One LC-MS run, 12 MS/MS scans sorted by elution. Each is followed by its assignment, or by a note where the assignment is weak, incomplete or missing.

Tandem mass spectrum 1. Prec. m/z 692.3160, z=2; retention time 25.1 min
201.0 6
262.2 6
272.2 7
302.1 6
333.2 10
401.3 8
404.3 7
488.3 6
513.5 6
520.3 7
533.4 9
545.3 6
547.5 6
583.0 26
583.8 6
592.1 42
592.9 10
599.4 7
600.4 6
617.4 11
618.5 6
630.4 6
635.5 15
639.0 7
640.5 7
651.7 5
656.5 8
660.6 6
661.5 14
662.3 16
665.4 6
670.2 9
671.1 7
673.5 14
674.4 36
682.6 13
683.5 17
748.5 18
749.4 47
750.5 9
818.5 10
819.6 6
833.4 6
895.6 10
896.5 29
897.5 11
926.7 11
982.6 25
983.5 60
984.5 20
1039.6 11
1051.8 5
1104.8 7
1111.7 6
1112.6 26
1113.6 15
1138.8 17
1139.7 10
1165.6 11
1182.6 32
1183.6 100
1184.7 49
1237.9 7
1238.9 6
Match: TVAESFSQ(deam)EAADK - 98%
Calculated mass: 1382.6202 Da
Organism: Bacillus subtilis
Matched peaks: y2+ 262.2, b3+ 272.2, y3+ 333.2, b4+ 401.3, y4+ 404.3, b5+ 488.3, y5+ 533.4, y11++ 592.1, b6-H2O+ 617.4, b6-H2O+ M+1 618.5, b6+ 635.5, y6+ 662.3, prec-H2O++ 683.5, y7+ 749.4, y7+ M+1 750.5, b8-H2O+ 833.4, y8+ 896.5, y8+ M+1 897.5, y9+ 983.5, y9+ M+1 984.5, y10+ 1112.6, y10+ M+1 1113.6, y11-H2O+ 1165.6, y11+ 1183.6, y11+ M+1 1184.7

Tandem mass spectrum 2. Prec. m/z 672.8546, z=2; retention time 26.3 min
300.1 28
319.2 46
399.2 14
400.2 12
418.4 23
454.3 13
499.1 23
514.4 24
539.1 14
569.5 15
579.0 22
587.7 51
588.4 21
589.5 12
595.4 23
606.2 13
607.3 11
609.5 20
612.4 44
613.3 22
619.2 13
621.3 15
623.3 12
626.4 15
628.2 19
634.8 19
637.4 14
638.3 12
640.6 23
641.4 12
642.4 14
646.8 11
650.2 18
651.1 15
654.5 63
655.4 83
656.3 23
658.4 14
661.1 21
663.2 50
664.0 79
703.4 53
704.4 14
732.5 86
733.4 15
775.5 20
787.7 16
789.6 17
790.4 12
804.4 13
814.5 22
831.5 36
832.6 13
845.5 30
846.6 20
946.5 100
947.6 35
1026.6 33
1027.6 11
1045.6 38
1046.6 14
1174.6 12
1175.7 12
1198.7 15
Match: VAEVDQN(deam)GLVTAK - 95%
Calculated mass: 1343.6933 Da
Organism: Bacillus subtilis
Matched peaks: b3+ 300.1, y3+ 319.2, b4+ 399.2, y4+ 418.4, y11++ 587.7, y6+ 588.4, b6+ 642.4, prec-H2O++ 664.0, y7+ 703.4, y7+ M+1 704.4, b8+ or y8-NH3+ 814.5, y8+ 831.5, y8+ M+1 832.6, y9+ 946.5, y9+ M+1 947.6, b10+ 1026.6, y10+ 1045.6, y10+ M+1 1046.6, y11+ 1174.6, b12+ 1198.7

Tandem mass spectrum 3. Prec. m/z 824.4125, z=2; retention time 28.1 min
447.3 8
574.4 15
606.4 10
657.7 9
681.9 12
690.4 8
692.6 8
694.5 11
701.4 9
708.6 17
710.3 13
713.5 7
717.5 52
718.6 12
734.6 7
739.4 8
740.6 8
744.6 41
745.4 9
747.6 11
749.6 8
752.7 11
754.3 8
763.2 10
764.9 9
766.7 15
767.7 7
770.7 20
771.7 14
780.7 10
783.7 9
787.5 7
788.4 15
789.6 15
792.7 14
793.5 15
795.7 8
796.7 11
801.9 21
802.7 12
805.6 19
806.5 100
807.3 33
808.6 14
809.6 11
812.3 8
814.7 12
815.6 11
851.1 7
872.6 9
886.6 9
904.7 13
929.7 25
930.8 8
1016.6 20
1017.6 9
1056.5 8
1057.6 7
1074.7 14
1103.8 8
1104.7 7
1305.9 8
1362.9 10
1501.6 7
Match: TIAGSDSSGGAGIQADLK - 99%
Calculated mass: 1646.8111 Da
Organism: Bacillus subtilis
Peptide ends: one end was not made by the enzyme
Matched peaks: y5+ 574.4, y15++ 681.9, b8-H2O+ 701.4, y16++ 717.5, y7+ 744.6, y7+ M+1 745.4, y9+ 872.6, b11-H2O+ 886.6, y10+ 929.7, y10+ M+1 930.8, y11+ 1016.6, y11+ M+1 1017.6, b13-H2O+ 1056.5, b13+ 1074.7, y12+ 1103.8, y12+ M+1 1104.7, y14+ 1305.9, y15+ 1362.9

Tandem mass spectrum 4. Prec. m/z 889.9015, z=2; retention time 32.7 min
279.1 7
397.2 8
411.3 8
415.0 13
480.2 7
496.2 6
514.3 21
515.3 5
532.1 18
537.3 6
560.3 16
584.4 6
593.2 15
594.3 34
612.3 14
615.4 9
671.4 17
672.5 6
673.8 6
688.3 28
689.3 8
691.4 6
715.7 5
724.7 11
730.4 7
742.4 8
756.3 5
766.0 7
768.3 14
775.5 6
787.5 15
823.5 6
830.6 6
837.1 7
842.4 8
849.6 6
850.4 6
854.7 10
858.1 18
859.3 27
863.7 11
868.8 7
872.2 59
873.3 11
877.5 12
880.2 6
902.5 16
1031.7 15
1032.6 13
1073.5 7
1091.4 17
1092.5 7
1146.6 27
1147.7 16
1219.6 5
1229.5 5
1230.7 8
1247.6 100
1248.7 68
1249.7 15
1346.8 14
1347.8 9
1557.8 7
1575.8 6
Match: DDTTVTDEDVQNE(cam)LK - 60%; DDTTVTDEDVQNELK(cam) - 15%
The peaks do not settle the modification site.
Matched peaks for the first candidate: b4-H2O+ 415.0, b5-H2O+ 514.3, b5-H2O+ M+1 515.3, b5+ 532.1, y4+ 560.3, b6-H2O+ or y10-H2O++ 615.4, y5-NH3+ 671.4, y5-NH3+ M+1 672.5, y11++ 673.8, y5+ 688.3, y5+ M+1 689.3, y12++ 724.7, b7-H2O+ 730.4, y13-H2O++ 766.0, y6+ 787.5, y14-H2O++ 823.5, b8-H2O+ 859.3, b8+ 877.5, y7+ 902.5, y8+ 1031.7, b10-H2O+ 1073.5, b10+ 1091.4, b10+ M+1 1092.5, y9+ 1146.6, y9+ M+1 1147.7, b11+ 1219.6, y10-H2O+ 1229.5, y10-NH3+ 1230.7, y10+ 1247.6, y10+ M+1 1248.7, y11+ 1346.8, y11+ M+1 1347.8

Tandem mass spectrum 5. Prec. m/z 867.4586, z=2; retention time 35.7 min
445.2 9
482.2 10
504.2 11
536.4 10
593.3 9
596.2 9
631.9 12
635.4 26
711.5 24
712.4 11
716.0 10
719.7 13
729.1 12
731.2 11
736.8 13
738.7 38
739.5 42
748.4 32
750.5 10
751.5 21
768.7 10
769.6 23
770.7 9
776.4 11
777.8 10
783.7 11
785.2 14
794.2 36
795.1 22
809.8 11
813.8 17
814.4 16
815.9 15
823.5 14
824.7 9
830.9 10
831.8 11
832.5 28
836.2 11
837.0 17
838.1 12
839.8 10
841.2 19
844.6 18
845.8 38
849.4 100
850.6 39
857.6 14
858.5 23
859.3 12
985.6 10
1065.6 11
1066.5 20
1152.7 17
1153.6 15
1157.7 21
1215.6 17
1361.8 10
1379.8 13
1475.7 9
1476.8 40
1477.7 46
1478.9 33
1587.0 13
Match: KQ(deam)PVQSNTTNFDILK - 55%; KQPVQ(deam)SNTTNFDILK - 20%; KQPVQSN(deam)TTNFDILK - 20%
The peaks do not settle the modification site.
Organism: Bacillus subtilis
Matched peaks for the first candidate: y5+ 635.4, y13++ 738.7, y7-H2O+ 832.5, y7+ 850.6, prec-H2O++ 858.5, b9+ 985.6, y9+ 1065.6, y10+ 1152.7, y10+ M+1 1153.6, b12+ or y12-H2O+ 1361.8, y12+ 1379.8, y13+ 1476.8

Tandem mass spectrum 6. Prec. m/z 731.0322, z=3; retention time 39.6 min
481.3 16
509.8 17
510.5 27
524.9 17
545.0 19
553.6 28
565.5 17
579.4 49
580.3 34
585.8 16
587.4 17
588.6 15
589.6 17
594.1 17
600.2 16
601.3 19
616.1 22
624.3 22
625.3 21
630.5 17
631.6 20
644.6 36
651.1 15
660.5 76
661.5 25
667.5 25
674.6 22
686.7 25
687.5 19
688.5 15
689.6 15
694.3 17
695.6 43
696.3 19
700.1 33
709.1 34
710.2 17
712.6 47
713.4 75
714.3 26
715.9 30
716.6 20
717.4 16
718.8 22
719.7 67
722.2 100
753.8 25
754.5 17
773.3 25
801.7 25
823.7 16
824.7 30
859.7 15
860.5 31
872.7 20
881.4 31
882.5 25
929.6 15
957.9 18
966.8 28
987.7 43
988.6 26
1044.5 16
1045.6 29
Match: LE(cam)RYFDHSVDADVNVNLK - 50%; LERYFD(cam)HSVDADVNVNLK - 10%; LERYFDHSVD(cam)ADVNVNLK - 5%
The peaks do not settle the modification site.
Matched peaks for the first candidate: b8++ 553.6, y5+ or y11++ 587.4, b10++ 660.5, y6+ 686.7, y13++ 713.4, b12++ 753.8, y7+ 801.7, y8+ 872.7, b6+ 881.4, b16++ 966.8, y9+ 987.7, y9+ M+1 988.6

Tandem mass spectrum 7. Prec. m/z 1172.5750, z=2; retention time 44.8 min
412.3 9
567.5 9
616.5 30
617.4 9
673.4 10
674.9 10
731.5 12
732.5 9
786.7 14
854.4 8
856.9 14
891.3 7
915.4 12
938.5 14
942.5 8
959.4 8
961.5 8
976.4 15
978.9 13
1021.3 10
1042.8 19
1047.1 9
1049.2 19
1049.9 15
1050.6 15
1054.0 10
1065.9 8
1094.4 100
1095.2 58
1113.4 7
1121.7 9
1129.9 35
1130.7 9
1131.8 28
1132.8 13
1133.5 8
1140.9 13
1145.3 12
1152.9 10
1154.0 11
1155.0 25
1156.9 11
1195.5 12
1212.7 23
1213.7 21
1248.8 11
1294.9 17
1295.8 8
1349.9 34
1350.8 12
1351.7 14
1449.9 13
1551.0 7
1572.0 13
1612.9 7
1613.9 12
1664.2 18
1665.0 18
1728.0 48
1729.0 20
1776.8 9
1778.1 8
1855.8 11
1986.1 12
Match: unidentified

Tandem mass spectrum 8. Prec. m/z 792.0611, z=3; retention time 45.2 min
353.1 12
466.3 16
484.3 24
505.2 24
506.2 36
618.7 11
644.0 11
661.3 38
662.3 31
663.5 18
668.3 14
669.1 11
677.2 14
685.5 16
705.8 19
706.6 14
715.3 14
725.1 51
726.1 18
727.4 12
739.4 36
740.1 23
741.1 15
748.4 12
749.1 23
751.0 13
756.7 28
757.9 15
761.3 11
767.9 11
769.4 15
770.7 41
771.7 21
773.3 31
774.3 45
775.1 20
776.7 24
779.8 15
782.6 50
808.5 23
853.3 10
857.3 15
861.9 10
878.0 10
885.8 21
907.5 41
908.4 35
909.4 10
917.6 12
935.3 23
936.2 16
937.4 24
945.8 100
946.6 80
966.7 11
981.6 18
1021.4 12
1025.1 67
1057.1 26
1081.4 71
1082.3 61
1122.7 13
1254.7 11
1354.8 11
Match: VIISAPANEEDITIVM(ox)GVN(deam)EDK - 25%; VIISAPAN(deam)EEDITIVM(ox)GVNEDK - 5%
The peaks do not settle the modification site.
Matched peaks for the first candidate: b5-H2O+ 466.3, b5+ 484.3, y4+ 506.2, b13-H2O++ 668.3, b14-H2O++ 725.1, b8-H2O+ 748.4, b16++ 857.3, y15++ 861.9, b17++ 885.8, b18++ 935.3, y17++ 945.8, y18++ 981.6, y9+ 1021.4, y19++ 1025.1, b20++ 1057.1, y20++ 1081.4, y10+ 1122.7

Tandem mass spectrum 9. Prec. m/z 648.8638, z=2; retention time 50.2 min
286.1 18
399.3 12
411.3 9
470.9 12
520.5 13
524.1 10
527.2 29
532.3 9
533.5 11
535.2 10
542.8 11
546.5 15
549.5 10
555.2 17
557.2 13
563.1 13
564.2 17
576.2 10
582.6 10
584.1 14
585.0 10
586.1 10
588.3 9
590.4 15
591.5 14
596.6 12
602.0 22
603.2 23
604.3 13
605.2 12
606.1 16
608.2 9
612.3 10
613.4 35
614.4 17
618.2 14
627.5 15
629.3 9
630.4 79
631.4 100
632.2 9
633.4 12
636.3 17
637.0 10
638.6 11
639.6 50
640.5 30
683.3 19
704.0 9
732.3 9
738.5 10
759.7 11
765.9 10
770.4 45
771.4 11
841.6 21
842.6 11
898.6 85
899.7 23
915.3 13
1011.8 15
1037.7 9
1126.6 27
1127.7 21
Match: AVDLGASYFILK - 99%
Calculated mass: 1295.7125 Da
Organism: Bacillus subtilis
Matched peaks: b3+ 286.1, b4+ 399.3, b6+ 527.2, y11++ 613.4, prec-H2O++ 639.6, y5+ 683.3, y6+ 770.4, y6+ M+1 771.4, y7+ 841.6, y7+ M+1 842.6, y8+ 898.6, y8+ M+1 899.7, y9+ 1011.8, b10+ 1037.7, y10+ 1126.6, y10+ M+1 1127.7

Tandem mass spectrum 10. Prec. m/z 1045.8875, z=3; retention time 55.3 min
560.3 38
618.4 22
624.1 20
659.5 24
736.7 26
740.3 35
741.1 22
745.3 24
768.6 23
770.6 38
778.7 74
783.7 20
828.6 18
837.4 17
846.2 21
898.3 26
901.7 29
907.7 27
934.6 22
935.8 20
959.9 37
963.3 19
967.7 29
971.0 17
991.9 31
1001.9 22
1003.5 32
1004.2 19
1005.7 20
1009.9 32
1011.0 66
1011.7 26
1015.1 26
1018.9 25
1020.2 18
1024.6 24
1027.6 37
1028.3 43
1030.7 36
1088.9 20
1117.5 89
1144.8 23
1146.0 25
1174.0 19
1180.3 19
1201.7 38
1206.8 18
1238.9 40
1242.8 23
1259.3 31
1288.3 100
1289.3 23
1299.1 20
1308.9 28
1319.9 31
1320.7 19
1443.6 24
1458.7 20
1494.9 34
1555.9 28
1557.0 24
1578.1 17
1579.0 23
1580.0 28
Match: DEADQGYKLGVTLQVKGEGVSASELEALVK at M+2 - 25%
Matched peaks: b23+++ 778.7, b25++ or y25++ 1288.3

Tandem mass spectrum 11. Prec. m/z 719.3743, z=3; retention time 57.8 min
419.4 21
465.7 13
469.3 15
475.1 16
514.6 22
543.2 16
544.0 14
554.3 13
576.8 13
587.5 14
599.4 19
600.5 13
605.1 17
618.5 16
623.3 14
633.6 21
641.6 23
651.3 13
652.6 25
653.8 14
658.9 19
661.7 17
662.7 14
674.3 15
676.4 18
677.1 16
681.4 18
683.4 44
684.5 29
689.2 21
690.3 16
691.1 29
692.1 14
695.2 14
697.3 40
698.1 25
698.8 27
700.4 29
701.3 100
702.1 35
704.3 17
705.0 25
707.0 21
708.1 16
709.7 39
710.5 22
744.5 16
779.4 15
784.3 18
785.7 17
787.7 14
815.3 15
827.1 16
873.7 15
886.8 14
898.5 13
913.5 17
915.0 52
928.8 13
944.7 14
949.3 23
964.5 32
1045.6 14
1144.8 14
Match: DLVAELNQEVTAEEVNAALK - 99%
Calculated mass: 2155.1008 Da
Organism: Bacillus subtilis
Peptide ends: one end was not made by the enzyme
Matched peaks: b6-H2O+ 623.3, y13++ 701.3, b13++ 707.0, y7+ 744.5, b17++ 913.5, y17++ 915.0, y18++ 964.5, y10+ 1045.6, y11+ 1144.8

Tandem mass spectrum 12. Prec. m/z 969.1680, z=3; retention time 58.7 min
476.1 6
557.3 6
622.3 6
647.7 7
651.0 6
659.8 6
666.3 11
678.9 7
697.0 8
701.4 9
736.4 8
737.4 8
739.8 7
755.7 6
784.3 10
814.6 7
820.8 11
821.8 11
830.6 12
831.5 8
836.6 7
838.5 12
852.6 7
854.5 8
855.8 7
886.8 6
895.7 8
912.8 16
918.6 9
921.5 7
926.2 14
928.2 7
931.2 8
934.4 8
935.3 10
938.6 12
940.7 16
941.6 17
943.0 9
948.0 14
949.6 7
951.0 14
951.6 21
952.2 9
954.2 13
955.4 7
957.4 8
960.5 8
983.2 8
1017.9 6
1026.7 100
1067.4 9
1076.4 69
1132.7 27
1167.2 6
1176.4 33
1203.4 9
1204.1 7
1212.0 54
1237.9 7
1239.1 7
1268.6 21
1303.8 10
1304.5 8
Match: AVEAIASLVSEDELSADYVIPAPFDKR - 90%
Calculated mass: 2904.4757 Da
Organism: Bacillus subtilis
Peptide ends: one end was not made by the enzyme
Matched peaks: b8-H2O+ 737.4, y7+ 830.6, y7+ M+1 831.5, b9+ 854.5, y25+++ 912.8, y16++ 918.6, b10+ 941.6, y17++ 983.2, y18++ 1026.7, y19++ 1076.4, y20++ 1132.7, y21++ 1176.4, y22++ 1212.0, y23++ 1268.6, y24++ 1303.8

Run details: The biological material was derived from Bacillus subtilis subsp. subtilis str. 168. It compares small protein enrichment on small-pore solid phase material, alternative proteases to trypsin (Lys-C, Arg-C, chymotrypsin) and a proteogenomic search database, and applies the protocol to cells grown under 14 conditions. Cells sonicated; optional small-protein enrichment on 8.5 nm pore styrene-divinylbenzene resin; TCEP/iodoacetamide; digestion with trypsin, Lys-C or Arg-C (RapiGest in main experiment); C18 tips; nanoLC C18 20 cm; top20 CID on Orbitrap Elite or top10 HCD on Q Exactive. The sample: strain: 168 trp+; material: cells (intracellular proteins); extract: Lys-C digest; method: LTQ Orbitrap Elite, CID. Peptides were produced with trypsin as the protease. Ion dissociation was performed by CID. MS2 resolution: low (0.5 m/z tolerance).